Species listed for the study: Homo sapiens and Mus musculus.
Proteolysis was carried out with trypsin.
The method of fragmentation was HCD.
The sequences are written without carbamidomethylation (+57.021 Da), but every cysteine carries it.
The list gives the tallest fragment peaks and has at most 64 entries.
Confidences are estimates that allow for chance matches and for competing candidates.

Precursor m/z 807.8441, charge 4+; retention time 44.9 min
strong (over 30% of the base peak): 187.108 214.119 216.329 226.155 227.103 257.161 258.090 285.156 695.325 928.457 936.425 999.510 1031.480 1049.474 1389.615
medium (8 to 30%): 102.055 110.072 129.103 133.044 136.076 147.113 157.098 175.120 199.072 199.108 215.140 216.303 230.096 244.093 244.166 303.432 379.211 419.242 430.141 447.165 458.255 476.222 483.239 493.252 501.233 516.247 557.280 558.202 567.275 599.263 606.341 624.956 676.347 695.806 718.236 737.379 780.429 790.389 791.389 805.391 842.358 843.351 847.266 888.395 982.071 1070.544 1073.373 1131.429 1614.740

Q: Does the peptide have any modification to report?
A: No modification to report.

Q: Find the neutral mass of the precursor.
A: 3227.347 Da, which is the difference m/z − 1.00728 multiplied by 4.

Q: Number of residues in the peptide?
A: Residue count: 28.

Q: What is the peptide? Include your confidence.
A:
  VGGAPGCDQCEPEPCPKPCTPEEQEPFR	99%

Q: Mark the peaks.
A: y15++ 936.425, y17++ 1049.474, b3 214.119, a4 257.161, b4 285.156, y11 1389.615, y8 1031.480, a2 129.103, imm(C(cam)) 133.044, int(PGCD) 430.141, y3 419.242, y1 175.120, b11 1131.429, b2 157.098, int(PCPK) 483.239, imm(E) 102.055, y8++ 516.247, b9 842.358, y6 805.391, int(PGCDQ) 558.202, y5 676.347, y24+++ 982.071, b7 599.263

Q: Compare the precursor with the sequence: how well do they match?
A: The calculated m/z is 807.8427, so the error is +1.7 ppm.